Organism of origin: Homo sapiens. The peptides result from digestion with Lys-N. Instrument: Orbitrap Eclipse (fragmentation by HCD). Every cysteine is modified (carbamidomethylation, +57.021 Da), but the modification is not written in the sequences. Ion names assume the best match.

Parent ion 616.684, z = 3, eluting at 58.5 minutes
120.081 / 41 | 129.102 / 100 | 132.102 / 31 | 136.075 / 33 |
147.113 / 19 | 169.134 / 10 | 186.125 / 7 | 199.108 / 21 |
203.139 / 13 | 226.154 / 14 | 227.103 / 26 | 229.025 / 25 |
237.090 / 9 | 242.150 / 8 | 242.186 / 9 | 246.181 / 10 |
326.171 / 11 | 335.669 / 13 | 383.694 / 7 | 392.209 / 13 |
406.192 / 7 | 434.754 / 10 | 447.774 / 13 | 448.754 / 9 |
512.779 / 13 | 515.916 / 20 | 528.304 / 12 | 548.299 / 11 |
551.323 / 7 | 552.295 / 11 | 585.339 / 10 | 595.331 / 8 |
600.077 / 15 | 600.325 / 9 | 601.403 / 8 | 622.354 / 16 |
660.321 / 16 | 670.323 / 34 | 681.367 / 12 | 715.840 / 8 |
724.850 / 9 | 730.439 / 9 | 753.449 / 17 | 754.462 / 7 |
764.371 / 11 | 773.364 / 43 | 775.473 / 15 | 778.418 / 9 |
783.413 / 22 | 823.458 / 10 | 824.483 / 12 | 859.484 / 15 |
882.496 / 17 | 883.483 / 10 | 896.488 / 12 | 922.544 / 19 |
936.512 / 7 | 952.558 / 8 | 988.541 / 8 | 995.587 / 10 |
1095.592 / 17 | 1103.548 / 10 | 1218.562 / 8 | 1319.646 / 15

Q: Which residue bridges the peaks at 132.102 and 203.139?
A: The gap comes to 71.037. The residue that fits is alanine (A), residue mass 71.037.

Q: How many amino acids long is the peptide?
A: Number of residues: 16.

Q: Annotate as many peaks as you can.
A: 120.08 (F immonium) | 132.10 (y1) | 203.14 (y2) | 326.17 (internal PVE) | 335.67 (b5²⁺) | 383.69 (b6-NH3²⁺) | 392.21 (b6²⁺) | 448.75 (b7²⁺) | 512.78 (b8²⁺) | 528.30 (y5) | 548.30 (b9²⁺) | 622.35 (internal PKPVEA) | 670.32 (b5) | 753.45 (y7) | 778.42 (y14-NH3²⁺) | 783.41 (b6) | 823.46 (b14²⁺) | 824.48 (y8) | 896.49 (b7) | 952.56 (y9) | 1095.59 (b9)

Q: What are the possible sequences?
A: {"KFQEHIIQAPKPVEAI": "very strong"}

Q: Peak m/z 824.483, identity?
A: At m/z 824.483 the ion is y8, which denotes the last 8 residues (APKPVEAI), charge 1+.

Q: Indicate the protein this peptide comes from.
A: Cysteine and histidine-rich domain-containing protein 1 (CHORDC1, Q9UHD1), residues 91 to 106.

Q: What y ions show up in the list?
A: y1, y2, y5, y7, y8 and y9.

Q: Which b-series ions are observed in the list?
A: b5, b6, b7, b8, b9 and b14.